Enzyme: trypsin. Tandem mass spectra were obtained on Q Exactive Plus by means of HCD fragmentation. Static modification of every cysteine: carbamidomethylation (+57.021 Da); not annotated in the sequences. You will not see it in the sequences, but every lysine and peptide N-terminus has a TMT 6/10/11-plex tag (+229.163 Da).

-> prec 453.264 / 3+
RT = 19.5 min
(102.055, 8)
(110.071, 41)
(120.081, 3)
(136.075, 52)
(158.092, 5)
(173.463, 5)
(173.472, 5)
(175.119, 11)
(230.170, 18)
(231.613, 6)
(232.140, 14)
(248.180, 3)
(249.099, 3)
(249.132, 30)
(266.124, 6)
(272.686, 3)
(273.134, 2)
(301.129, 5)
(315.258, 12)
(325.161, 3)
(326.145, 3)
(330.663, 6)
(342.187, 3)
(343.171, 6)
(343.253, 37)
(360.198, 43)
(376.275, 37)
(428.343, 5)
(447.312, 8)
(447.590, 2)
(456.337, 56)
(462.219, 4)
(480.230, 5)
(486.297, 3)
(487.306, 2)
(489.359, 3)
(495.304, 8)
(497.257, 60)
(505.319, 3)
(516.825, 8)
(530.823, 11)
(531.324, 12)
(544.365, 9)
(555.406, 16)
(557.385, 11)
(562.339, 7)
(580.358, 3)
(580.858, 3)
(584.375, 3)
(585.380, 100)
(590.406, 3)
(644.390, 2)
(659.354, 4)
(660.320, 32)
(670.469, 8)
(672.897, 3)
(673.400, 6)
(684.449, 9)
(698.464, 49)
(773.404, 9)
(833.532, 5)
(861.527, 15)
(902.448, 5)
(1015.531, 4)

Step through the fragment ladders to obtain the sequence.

The precursor's neutral mass is 1356.770 Da, given m/z 453.264 and charge 3+.

The y series is read from the C-terminus and starts from water plus a proton (19.018):
y1 175.119: +156.101 = R
y2 232.140: +57.021 = G
y3 360.198: +128.058 = Q
y4 497.257: +137.059 = H
y5 660.320: +163.063 = Y
y6 773.404: +113.084 = L/I
y7 902.448: +129.044 = E
y8 1015.531: +113.083 = L/I
Whole peptide (MH+) minus the last y ion: 342.25 = L/I with the terminal +229.16

b ladder as read from the N-terminus, with a proton (1.007) as the base:
b1 343.253: +342.246 = L/I with the terminal +229.16
b2 456.337: +113.084 = L/I
b3 585.380: +129.043 = E
b4 698.464: +113.084 = L/I
b5 861.527: +163.063 = Y

The matching sequence is IIELYHQGR, which has a calculated mass of 1356.772 Da. Telling L from I takes more than these masses.

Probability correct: 99%
Peak identities: 175.12 -> y(1), 232.14 -> y(2), 360.20 -> y(3), 497.26 -> y(4), 249.13 -> y(4)++, 660.32 -> y(5), 330.66 -> y(5)++, 773.40 -> y(6), 902.45 -> y(7), 1015.53 -> y(8), 343.25 -> b(1), 456.34 -> b(2), 585.38 -> b(3), 698.46 -> b(4), 861.53 -> b(5), 158.09 -> y(1)-NH3, 342.19 -> y(3)-H2O, 343.17 -> y(3)-NH3, 480.23 -> y(4)-NH3, 315.26 -> a(1), 428.34 -> a(2), 557.39 -> a(3), 670.47 -> a(4), 833.53 -> a(5), 447.59 -> prec-NH3+++, 266.12 -> internal HQ, 273.13 -> internal YH-CO, 301.13 -> internal YH, 102.06 -> E immonium, 110.07 -> H immonium, 136.08 -> Y immonium, 230.17 -> cleaved tag